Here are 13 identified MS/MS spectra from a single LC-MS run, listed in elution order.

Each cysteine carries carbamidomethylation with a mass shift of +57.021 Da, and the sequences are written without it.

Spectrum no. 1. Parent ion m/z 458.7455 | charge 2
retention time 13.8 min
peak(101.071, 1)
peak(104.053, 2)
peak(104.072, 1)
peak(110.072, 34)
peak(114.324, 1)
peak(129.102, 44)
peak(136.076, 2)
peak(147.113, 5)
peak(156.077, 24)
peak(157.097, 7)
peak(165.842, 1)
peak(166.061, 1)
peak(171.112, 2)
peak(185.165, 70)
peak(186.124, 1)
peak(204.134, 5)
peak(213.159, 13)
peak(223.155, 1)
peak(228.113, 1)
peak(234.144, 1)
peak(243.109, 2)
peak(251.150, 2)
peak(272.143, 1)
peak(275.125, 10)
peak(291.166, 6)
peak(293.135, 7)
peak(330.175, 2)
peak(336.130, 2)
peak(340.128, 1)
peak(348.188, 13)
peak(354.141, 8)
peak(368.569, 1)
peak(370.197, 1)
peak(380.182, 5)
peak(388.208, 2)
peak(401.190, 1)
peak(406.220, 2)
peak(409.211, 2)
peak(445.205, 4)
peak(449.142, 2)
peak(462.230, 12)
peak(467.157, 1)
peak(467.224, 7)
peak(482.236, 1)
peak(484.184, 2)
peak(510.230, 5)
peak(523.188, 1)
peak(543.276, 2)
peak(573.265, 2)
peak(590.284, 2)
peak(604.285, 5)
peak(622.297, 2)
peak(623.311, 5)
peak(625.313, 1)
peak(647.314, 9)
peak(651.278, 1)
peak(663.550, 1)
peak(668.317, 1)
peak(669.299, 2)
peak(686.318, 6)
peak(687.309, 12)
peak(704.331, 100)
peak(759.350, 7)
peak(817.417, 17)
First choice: VLGGQNGSGK [99%]
PTMs: none
Monoisotopic mass: 915.4774 Da
Error: -1.0 ppm
Precursor neutral mass: 915.476 Da
Assigned peaks: y1 at 147.11, y2 at 204.13, y3 at 291.17, y4 at 348.19, y5 at 462.23, y6 at 590.28, y7 at 647.31, y8 at 704.33, y9 at 817.42, y9++ at 409.21, b2 at 213.16, y1-H2O at 129.10, y2-H2O at 186.12, y4-H2O at 330.18, y5-NH3 at 445.21, y6-NH3 at 573.27, y8-H2O at 686.32, y8-NH3 at 687.31, a2 at 185.17, int. LG at 171.11, int. QN at 243.11, imm Q at 101.07

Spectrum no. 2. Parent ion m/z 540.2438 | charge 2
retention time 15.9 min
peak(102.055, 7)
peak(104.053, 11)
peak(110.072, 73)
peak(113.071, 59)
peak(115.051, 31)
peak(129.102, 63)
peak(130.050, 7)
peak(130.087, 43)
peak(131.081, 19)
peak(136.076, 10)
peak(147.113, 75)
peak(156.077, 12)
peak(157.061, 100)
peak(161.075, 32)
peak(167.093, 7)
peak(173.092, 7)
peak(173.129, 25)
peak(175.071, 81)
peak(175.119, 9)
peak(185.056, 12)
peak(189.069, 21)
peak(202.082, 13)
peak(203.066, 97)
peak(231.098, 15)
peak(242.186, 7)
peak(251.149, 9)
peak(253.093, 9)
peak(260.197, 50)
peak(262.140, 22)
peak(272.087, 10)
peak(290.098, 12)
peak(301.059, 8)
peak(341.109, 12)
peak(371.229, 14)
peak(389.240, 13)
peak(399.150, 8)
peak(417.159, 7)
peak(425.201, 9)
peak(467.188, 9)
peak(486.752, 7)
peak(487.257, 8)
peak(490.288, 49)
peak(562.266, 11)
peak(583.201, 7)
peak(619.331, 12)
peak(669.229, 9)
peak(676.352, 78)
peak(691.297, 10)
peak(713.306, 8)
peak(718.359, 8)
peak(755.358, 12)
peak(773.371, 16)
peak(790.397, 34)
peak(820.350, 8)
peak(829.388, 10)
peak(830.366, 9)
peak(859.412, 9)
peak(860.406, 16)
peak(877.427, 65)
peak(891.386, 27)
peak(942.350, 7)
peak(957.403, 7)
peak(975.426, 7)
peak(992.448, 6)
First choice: SDSNGETELK [99%]
PTMs: none
Monoisotopic mass: 1078.4778 Da
Error: -4.4 ppm
Precursor neutral mass: 1078.473 Da
Assigned peaks: y1 at 147.11, y2 at 260.20, y3 at 389.24, y4 at 490.29, y5 at 619.33, y6 at 676.35, y7 at 790.40, y8 at 877.43, y9 at 992.45, b2 at 203.07, b3 at 290.10, y1-H2O at 129.10, y1-NH3 at 130.09, y2-H2O at 242.19, y3-H2O at 371.23, y7-NH3 at 773.37, y8-H2O at 859.41, y8-NH3 at 860.41, y9-NH3 at 975.43, b2-H2O at 185.06, b3-H2O at 272.09, a2 at 175.07, int. SN at 202.08, int. ET at 231.10, int. GETE at 417.16, imm E at 102.06

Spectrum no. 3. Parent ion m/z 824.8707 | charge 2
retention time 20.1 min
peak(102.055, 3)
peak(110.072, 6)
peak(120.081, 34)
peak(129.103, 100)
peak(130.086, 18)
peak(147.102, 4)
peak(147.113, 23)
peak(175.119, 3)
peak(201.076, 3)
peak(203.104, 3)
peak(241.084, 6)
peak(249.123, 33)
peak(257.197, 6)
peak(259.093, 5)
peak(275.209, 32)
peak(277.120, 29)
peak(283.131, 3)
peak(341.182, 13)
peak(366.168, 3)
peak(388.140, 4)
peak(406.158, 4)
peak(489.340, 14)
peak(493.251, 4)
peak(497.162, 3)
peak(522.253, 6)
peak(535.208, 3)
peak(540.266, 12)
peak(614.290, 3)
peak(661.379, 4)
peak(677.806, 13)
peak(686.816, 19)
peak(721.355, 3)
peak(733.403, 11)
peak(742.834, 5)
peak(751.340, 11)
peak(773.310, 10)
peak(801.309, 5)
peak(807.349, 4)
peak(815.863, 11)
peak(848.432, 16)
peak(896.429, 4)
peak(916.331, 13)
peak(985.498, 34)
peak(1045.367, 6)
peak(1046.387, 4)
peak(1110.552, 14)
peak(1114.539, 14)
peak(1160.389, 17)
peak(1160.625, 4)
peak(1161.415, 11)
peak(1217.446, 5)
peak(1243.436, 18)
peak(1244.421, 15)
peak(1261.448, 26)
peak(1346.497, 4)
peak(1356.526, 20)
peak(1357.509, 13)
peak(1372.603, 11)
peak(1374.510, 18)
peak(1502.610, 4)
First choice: FEEEEHDEDTIKK [99%]
PTMs: none
Monoisotopic mass: 1647.7264 Da
Error: +0.3 ppm
Precursor neutral mass: 1647.727 Da
Assigned peaks: y1 at 147.11, y2 at 275.21, y4 at 489.34, y6 at 733.40, y7 at 848.43, y8 at 985.50, y8++ at 493.25, y9 at 1114.54, y11 at 1372.60, y11++ at 686.82, y12++ at 751.34, b2 at 277.12, b3 at 406.16, b4 at 535.21, b6 at 801.31, b7 at 916.33, b8 at 1045.37, b9 at 1160.39, b10 at 1261.45, b11 at 1374.51, b12 at 1502.61, y1-H2O at 129.10, y1-NH3 at 130.09, y2-H2O at 257.20, y11-H2O++ at 677.81, y12-NH3++ at 742.83, b10-H2O at 1243.44, b11-H2O at 1356.53, a2 at 249.12, a6 at 773.31, parent-H2O++ at 815.86, int. EE-H2O at 241.08, int. EE at 259.09, int. HDED at 497.16, imm E at 102.06, imm H at 110.07, imm F at 120.08

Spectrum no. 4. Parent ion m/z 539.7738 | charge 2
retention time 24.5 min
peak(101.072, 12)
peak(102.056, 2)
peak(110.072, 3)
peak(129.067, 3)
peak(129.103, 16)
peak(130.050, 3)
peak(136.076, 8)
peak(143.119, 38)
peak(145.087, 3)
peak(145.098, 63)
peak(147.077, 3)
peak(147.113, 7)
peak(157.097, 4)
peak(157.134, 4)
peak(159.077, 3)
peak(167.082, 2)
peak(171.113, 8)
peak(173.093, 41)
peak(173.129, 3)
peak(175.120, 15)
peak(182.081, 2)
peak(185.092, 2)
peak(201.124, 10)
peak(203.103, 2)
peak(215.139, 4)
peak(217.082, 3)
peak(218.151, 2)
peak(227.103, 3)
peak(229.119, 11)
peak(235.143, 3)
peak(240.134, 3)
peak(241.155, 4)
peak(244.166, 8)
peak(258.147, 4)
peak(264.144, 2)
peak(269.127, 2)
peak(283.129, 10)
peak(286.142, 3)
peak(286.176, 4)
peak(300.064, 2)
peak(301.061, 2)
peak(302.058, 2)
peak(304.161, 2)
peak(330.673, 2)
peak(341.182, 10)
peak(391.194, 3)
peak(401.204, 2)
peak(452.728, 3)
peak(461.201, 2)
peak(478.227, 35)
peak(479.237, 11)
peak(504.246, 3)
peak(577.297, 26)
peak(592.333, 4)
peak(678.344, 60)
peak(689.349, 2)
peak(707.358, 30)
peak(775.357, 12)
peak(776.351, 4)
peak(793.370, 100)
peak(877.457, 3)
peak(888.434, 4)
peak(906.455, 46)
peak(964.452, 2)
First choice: TAIDTVSSER [99%]
PTMs: none
Monoisotopic mass: 1077.5302 Da
Error: +2.6 ppm
Precursor neutral mass: 1077.533 Da
Assigned peaks: y1 at 175.12, y2 at 304.16, y3 at 391.19, y4 at 478.23, y5 at 577.30, y6 at 678.34, y7 at 793.37, y8 at 906.46, b2 at 173.09, b3 at 286.18, b4 at 401.20, y4-NH3 at 461.20, y6-H2O++ at 330.67, y7-H2O at 775.36, y7-NH3 at 776.35, y8-H2O at 888.43, a2 at 145.10, int. TV-CO at 173.13, int. TV at 201.12, int. DT at 217.08, int. ID at 229.12, imm E at 102.06

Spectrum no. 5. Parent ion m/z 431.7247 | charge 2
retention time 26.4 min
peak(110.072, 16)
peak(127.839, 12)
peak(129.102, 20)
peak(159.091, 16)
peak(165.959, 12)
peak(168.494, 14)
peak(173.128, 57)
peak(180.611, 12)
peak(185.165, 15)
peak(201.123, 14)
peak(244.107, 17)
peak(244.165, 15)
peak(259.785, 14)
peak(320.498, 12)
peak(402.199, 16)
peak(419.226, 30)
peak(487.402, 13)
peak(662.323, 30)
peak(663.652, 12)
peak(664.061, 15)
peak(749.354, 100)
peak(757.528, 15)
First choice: ISFAGDPR [90%]
PTMs: none
Monoisotopic mass: 861.4345 Da
Error: +0.4 ppm
Precursor neutral mass: 861.435 Da
Assigned peaks: y6 at 662.32, y7 at 749.35, b2 at 201.12, b4 at 419.23, a2 at 173.13

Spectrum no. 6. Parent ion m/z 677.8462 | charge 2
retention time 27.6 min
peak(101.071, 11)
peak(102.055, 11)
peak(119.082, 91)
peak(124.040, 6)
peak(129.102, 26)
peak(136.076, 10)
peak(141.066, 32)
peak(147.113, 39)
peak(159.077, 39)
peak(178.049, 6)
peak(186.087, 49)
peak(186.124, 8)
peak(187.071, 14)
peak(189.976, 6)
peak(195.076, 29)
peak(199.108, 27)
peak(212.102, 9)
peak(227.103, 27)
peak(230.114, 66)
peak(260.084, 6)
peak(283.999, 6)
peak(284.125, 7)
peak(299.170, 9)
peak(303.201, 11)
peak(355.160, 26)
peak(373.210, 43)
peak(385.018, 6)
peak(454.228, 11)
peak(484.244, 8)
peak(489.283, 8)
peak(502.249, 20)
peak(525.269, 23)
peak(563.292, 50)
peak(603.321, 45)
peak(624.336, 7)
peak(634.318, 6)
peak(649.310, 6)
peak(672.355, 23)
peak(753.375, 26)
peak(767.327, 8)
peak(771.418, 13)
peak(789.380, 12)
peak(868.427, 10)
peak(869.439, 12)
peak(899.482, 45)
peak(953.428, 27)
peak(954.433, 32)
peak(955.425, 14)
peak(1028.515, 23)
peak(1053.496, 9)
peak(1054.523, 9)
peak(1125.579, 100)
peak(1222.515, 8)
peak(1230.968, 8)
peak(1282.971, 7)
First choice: TQPEGAVAVEPEK [99%]
PTMs: none
Monoisotopic mass: 1353.6776 Da
Error: +0.2 ppm
Precursor neutral mass: 1353.678 Da
Assigned peaks: y1 at 147.11, y3 at 373.21, y4 at 502.25, y6 at 672.36, y7 at 771.42, y9 at 899.48, y10 at 1028.52, y11 at 1125.58, y11++ at 563.29, b2 at 230.11, y1-H2O at 129.10, y4-H2O at 484.24, b2-H2O at 212.10, a3 at 299.17, int. PEG at 284.13, int. QPE at 355.16, int. PEGAV at 454.23, int. PEGAVA at 525.27, imm Q at 101.07, imm E at 102.06

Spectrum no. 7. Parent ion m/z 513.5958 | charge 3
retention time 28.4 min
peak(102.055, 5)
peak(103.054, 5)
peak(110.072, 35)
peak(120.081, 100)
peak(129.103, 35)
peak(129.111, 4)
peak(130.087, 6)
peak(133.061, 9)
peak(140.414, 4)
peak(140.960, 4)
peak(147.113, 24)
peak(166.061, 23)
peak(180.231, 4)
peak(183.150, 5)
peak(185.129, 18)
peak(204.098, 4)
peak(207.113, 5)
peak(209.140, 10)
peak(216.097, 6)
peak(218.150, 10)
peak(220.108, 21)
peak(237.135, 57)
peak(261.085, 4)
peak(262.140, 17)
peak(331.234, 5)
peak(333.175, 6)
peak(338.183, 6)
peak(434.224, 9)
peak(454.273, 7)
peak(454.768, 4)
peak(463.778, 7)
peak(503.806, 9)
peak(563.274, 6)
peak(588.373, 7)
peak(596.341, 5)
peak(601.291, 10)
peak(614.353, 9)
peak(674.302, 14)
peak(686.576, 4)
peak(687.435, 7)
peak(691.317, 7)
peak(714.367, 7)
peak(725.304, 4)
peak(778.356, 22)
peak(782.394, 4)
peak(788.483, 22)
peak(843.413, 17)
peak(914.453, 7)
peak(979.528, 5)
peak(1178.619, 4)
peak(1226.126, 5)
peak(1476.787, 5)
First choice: KVVAESFSQETADK [99%]
PTMs: none
Monoisotopic mass: 1537.7624 Da
Error: +2.1 ppm
Precursor neutral mass: 1537.766 Da
Assigned peaks: y1 at 147.11, y2 at 262.14, y3 at 333.18, y4 at 434.22, y5 at 563.27, y6 at 691.32, y7 at 778.36, b6 at 614.35, y1-H2O at 129.10, y1-NH3 at 130.09, y6-NH3 at 674.30, b6-H2O at 596.34, imm E at 102.06, imm F at 120.08

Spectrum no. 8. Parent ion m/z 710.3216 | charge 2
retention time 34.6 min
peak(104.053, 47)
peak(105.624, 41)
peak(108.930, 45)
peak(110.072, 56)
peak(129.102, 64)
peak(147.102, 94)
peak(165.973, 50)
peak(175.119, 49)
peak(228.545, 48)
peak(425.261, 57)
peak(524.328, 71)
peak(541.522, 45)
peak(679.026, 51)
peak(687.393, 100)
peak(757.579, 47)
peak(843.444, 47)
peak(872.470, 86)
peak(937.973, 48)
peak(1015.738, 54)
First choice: MDGDENAYVLHR [90%]
PTMs: none
Monoisotopic mass: 1418.6249 Da
Error: +2.7 ppm
Precursor neutral mass: 1418.629 Da
Assigned peaks: y1 at 175.12, y3 at 425.26, y4 at 524.33, y5 at 687.39, y7 at 872.47, imm M at 104.05, imm H at 110.07

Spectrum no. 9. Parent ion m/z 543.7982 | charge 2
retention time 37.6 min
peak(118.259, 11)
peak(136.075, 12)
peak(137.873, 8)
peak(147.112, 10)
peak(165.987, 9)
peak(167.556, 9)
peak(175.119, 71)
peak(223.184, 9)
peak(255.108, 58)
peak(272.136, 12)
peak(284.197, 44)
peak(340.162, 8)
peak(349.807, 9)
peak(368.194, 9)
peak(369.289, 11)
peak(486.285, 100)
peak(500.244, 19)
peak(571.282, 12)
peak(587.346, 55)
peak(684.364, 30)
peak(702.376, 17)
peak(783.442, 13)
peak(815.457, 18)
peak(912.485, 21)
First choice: DRLDAIVER [99%]
PTMs: none
Monoisotopic mass: 1085.5829 Da
Error: -1.0 ppm
Precursor neutral mass: 1085.582 Da
Assigned peaks: y1 at 175.12, y5 at 587.35, y6 at 702.38, y7 at 815.46, y8++ at 486.29, b2 at 272.14, b4 at 500.24, b5 at 571.28, b6 at 684.36, b7 at 783.44, b8 at 912.49, b2-NH3 at 255.11, b3-NH3 at 368.19, int. AIV at 284.20

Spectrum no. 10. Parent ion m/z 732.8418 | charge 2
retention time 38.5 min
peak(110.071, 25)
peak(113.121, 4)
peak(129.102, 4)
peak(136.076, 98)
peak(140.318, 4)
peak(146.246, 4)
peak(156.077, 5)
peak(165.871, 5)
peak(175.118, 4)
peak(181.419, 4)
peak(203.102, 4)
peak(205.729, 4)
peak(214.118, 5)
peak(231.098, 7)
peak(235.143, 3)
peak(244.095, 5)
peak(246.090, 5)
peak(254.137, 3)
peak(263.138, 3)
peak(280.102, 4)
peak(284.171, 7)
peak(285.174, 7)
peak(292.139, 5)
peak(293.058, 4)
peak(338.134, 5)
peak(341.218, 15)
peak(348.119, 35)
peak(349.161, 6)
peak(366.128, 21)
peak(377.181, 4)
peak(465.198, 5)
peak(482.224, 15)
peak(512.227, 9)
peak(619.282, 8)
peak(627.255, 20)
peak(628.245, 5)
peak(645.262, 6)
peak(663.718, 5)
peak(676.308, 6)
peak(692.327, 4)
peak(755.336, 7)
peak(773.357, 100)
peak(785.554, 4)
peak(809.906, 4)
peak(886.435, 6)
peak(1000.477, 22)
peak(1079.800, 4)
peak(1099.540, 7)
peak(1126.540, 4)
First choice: DSYVNIPGHGYDK [99%]
PTMs: none
Monoisotopic mass: 1463.6681 Da
Error: +0.6 ppm
Precursor neutral mass: 1463.669 Da
Assigned peaks: y4 at 482.22, y5 at 619.28, y6 at 676.31, y7 at 773.36, y8 at 886.44, y9 at 1000.48, y10 at 1099.54, b3 at 366.13, b4 at 465.20, b6 at 692.33, y1-H2O at 129.10, y7-H2O at 755.34, b3-H2O at 348.12, b10-NH3++ at 512.23, a3 at 338.13, int. VN at 214.12, int. YV-CO at 235.14, int. YV at 263.14, int. PGH at 292.14, int. PGHG at 349.16, int. YVN at 377.18, int. PGHGYD at 627.26, imm H at 110.07, imm Y at 136.08

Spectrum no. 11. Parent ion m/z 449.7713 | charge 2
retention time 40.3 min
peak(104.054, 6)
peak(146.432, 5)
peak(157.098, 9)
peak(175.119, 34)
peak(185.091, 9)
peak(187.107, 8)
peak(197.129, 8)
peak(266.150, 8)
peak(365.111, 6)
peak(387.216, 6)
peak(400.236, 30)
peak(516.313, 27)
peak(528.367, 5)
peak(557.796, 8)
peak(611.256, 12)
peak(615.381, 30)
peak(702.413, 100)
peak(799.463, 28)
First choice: VPSVEIVR [99%]
PTMs: none
Monoisotopic mass: 897.5284 Da
Error: -0.4 ppm
Precursor neutral mass: 897.528 Da
Assigned peaks: y1 at 175.12, y4 at 516.31, y5 at 615.38, y6 at 702.41, y7 at 799.46, y7++ at 400.24, b2 at 197.13, b3-H2O at 266.15, int. PS-CO at 157.10, int. PS at 185.09, int. SV at 187.11

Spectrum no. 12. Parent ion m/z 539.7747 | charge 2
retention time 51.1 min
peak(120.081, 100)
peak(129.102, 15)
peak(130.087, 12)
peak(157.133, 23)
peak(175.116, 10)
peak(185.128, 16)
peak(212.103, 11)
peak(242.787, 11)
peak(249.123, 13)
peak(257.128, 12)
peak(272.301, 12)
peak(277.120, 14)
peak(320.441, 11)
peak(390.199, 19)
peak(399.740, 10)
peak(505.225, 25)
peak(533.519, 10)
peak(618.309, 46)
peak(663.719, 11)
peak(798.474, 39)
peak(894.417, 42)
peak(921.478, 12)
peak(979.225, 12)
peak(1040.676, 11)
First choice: LAFEIDGEGK [90%]
PTMs: none
Monoisotopic mass: 1077.5342 Da
Error: +0.6 ppm
Precursor neutral mass: 1077.535 Da
Assigned peaks: y4 at 390.20, y5 at 505.23, y6 at 618.31, y8 at 894.42, b2 at 185.13, y1-H2O at 129.10, y1-NH3 at 130.09, a2 at 157.13, int. FE-CO at 249.12, int. FE at 277.12, imm F at 120.08

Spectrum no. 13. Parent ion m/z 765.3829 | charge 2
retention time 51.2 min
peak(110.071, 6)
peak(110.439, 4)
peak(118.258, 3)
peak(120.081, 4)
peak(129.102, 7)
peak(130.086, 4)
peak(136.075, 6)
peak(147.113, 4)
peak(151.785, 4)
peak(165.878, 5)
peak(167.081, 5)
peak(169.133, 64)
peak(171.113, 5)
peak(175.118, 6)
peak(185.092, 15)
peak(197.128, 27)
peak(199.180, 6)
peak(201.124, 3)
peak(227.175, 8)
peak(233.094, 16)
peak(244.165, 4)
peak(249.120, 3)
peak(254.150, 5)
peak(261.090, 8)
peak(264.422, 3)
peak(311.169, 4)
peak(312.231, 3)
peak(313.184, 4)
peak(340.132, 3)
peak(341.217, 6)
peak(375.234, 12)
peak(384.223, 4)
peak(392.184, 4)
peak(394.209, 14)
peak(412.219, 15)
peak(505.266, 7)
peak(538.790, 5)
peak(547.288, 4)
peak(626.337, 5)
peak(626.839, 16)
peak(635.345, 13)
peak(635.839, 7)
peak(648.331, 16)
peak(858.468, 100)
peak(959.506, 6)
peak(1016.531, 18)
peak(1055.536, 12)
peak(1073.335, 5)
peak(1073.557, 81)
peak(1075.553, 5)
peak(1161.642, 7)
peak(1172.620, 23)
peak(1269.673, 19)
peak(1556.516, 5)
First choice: EMPVGGTPITGDLSR [99%]
PTMs: none
Monoisotopic mass: 1528.7555 Da
Error: -2.8 ppm
Precursor neutral mass: 1528.751 Da
Assigned peaks: y1 at 175.12, y3 at 375.23, y5 at 547.29, y6 at 648.33, y8 at 858.47, y9 at 959.51, y10 at 1016.53, y11 at 1073.56, y12 at 1172.62, y13 at 1269.67, y13++ at 635.35, b2 at 261.09, y11-H2O at 1055.54, y13-H2O++ at 626.34, y13-NH3++ at 626.84, b3-H2O at 340.13, a2 at 233.09, int. PV-CO at 169.13, int. PV at 197.13, int. LS at 201.12, int. PVG at 254.15, int. PVGG at 311.17, int. PVGGT at 412.22

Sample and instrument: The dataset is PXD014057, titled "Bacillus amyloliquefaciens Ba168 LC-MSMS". The sample derives from Bacillus amyloliquefaciens. Shotgun proteomic profiling of the secreted proteins of the biocontrol strain Bacillus amyloliquefaciens Ba168 to identify antimicrobial proteins active against apple blue mold (Penicillium expansum). A single culture supernatant protein sample was analysed; no comparative groups. Enzyme: trypsin. The instrument was Q Exactive.